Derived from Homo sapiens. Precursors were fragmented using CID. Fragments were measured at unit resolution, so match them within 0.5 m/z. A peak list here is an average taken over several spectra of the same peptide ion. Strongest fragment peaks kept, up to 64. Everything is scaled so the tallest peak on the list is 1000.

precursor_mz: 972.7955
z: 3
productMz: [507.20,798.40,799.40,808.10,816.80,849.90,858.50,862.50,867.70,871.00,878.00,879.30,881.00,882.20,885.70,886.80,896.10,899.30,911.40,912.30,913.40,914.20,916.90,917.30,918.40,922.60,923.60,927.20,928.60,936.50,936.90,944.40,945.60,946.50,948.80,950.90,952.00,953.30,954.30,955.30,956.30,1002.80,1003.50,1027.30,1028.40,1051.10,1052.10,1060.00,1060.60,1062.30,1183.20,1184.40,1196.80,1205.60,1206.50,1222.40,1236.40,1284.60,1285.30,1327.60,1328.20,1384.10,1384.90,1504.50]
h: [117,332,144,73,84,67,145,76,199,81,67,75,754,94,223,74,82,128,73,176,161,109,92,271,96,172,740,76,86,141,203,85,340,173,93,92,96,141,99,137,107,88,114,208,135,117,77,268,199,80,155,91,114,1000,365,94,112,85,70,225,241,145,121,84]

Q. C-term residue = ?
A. That is methionine (M).

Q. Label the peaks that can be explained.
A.
y4: 507.20
y7 +PGH: 798.40
y8 +N: 912.30
y9 +D: 1027.30
y12 +TGV: 1284.60
y23^2+: 1222.40
b8: 862.50
b10 +TV: 1062.30
b14: 1504.50
b15^2+ +Q: 816.80
b16^2+ +T: 867.70
b17^2+ +G: 896.10
b18^2+ +V: 945.60
b19^2+ +D: 1002.80
b20^2+ +N: 1060.00
b23^2+ +PGH: 1205.60
b25^2+ +PF: 1327.60
b26^2+ +I: 1384.10
b16-18^2+: 858.50
b18-18^2+: 936.50
b20-18^2+: 1051.10
y7 isotope: 799.40
y9 isotope: 1028.40

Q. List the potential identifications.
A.
1. DKETPSGFTVDDVIQTGVDNPGHPFIM, probability 99%

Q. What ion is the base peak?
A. The identity of the m/z 1205.60 peak is b23^2+: the first 23 residues (DKETPSGFTVDDVIQTGVDNPGH), charge 2+.

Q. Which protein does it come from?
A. Creatine kinase M-type (CKM, P06732), residues 44 to 70.